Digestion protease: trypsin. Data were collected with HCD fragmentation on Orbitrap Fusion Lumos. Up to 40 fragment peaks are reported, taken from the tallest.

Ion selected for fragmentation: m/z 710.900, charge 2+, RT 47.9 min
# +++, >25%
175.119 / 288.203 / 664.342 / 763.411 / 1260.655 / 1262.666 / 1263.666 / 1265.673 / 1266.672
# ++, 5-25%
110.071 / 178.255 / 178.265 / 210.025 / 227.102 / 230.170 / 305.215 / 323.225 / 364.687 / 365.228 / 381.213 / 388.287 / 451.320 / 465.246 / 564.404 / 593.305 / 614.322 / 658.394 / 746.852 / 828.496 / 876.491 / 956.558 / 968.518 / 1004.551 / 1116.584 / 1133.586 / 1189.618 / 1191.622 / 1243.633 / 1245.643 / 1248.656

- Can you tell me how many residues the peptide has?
  A total of 9 residues.

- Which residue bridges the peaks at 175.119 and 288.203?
  Gap: 113.084 | Match: leucine or isoleucine (L/I) | Residue mass: 113.084

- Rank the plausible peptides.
  [TMTpro]-C[Carbamidomethyl]QAVIQELR (0.99)

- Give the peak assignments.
  y1 (175.12) | y2 (288.20) | y5 (658.39) | y7 (828.50) | y8 (956.56) | b1 (465.25) | b2 (593.31) | b3 (664.34) | b4 (763.41) | b5 (876.49) | b6 (1004.55) | b7 (1133.59) | cleaved tag (305.22)